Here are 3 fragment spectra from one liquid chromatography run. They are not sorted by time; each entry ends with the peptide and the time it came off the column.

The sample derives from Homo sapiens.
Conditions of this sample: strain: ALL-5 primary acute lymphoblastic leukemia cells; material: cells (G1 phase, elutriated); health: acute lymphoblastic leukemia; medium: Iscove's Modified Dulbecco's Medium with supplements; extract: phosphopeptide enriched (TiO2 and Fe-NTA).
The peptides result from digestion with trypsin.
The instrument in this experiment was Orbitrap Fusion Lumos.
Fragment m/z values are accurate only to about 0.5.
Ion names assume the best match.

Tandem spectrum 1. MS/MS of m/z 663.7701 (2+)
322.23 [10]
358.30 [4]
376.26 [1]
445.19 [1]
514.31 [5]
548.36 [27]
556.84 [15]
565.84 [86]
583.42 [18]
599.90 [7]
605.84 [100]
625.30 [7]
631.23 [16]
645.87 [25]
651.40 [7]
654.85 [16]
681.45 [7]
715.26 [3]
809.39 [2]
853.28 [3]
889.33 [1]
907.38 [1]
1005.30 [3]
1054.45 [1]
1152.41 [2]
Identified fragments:
y_2 +FR	322.23
y_4 +PE	548.36
y_5 +S(+79.97)	715.26
b_1 +(+229.16)-Q	358.30
b_2 +S	445.19
b_6	1005.30
b_7 +F	1152.41
b_3-98	514.31
b_4-98	681.45
b_6-98	907.38
b_7-98	1054.45
precursor-18^2	654.85
Putative IDs: {"(+229.16)-QSS(+79.97)S(+79.97)PEFR": "90%", "(+229.16)-QS(+79.97)SS(+79.97)PEFR": "5%"}
Recorded at 19.1 min

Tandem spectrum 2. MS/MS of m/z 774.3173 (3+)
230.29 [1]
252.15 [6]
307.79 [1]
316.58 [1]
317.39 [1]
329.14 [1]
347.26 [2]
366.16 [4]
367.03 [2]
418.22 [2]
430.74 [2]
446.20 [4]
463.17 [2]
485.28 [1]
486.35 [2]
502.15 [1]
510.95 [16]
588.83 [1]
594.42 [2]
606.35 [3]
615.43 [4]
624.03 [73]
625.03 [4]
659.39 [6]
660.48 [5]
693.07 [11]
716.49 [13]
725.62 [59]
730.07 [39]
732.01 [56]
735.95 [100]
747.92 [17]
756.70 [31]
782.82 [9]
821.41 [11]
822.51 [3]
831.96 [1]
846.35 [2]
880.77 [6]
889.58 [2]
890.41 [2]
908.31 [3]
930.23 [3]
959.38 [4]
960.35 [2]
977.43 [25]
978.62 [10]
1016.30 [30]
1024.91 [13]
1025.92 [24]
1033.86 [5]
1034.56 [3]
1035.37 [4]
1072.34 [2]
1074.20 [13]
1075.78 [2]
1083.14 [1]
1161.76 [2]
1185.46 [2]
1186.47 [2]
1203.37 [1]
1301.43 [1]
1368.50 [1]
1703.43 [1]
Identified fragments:
y_3 +GDR	347.26
y_4^2 +R	252.15
y_6^2 +VE	366.16
y_7^2 +E	430.74
y_10^2 +PEC(+57.02)	624.03
b_2 +(+229.16)-SE	446.20
b_3 +C(+57.02)	606.35
b_4 +S	693.07
b_6 +GA	821.41
b_7 +S	908.31
b_10 +S(+79.97)PE	1301.43
b_16^2	1016.30
b_17^2 +D	1074.20
y_16-98^2	889.58
b_8-98	977.43
b_17-98^2	1024.91
a_2	418.22
y_8^2 or y_14-98^3	510.95
b_6 M+1	822.51
b_8-98 M+1	978.62
Putative IDs: {"(+229.16)-SEC(+57.02)SGASS(+79.97)PEC(+57.02)EVERGDR": "95%"}
Recorded at 16.0 min

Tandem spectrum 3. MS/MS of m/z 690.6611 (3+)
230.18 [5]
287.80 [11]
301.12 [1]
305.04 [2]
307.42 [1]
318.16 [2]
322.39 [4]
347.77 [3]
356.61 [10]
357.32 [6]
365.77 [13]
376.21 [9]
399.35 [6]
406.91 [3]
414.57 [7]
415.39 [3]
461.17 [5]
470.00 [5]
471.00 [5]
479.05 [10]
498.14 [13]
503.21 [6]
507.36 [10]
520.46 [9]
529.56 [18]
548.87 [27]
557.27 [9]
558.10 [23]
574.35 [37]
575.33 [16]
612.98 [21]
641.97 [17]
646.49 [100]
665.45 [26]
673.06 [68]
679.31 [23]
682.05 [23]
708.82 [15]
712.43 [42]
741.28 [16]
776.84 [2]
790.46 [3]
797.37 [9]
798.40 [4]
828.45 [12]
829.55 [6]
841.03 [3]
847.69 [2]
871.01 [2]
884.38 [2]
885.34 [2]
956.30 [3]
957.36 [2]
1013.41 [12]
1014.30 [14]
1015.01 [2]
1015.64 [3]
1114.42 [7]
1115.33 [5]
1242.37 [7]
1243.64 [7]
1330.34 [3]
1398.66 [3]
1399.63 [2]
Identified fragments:
y_1 +K(+229.16)	376.21
y_3 +PT	574.35
y_3^2	287.80
y_4 +S(+79.97)	741.28
y_5 +S	828.45
y_6 +Q	956.30
y_6^2	479.05
y_7^2 +T	529.56
y_12^2	841.03
b_2 +(+229.16)-C(+57.02)I	503.21
b_4 +FM(+15.99)	797.37
b_5 +S	884.38
b_6 +E	1013.41
b_6^2	507.36
b_7 +T	1114.42
b_7^2	558.10
b_9^2 +QS	665.45
y_4-98^2	322.39
y_5-98^2	365.77
y_7-18^2	520.46
b_6-18^2	498.14
b_7-18^2	548.87
b_8-18^2	612.98
b_10-98	1398.66
y_3 M+1	575.33
b_4 M+1	798.40
y_5 M+1	829.55
y_6 M+1	957.36
b_7 M+1	1115.33
b_10-98 M+1	1399.63
Putative IDs: {"(+229.16)-C(+57.02)IFM(+15.99)SETQSS(+79.97)PTK(+229.16)": "95%"}
Recorded at 25.1 min